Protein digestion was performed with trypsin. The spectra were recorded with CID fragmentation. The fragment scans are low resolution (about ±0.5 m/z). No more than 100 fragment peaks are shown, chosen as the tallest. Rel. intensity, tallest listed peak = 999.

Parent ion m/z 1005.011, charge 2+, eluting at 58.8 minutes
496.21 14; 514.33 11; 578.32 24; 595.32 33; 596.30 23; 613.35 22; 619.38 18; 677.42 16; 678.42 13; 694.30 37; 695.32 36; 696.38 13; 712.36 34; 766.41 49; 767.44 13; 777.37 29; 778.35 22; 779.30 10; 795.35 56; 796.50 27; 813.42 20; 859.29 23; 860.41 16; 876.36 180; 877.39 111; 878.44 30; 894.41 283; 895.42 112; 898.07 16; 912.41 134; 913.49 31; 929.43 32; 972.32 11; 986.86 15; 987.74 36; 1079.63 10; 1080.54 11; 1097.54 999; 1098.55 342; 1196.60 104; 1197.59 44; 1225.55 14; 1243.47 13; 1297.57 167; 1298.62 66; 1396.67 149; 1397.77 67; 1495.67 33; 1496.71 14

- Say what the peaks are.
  {"y6": 766.41, "y7": 929.43, "y9": 1097.54, "y10": 1196.60, "y11": 1297.57, "y12": 1396.67, "y13": 1495.67, "b6": 613.35, "b7": 712.36, "b8": 813.42, "b5-H2O": 496.21, "b6-H2O": 595.32, "b7-H2O": 694.30, "b8-H2O": 795.35, "b9-H2O": 894.41, "b9 or y7-NH3": 912.41, "y6 13C": 767.44, "b9-H2O 13C": 895.42, "y9 13C": 1098.55, "y10 13C": 1197.59, "y11 13C": 1298.62, "y12 13C": 1397.77, "y13 13C": 1496.71}

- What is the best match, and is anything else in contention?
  {"TINNAVVTVPAYFNDSQR": "secure"}

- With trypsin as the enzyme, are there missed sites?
  Missed sites: 0.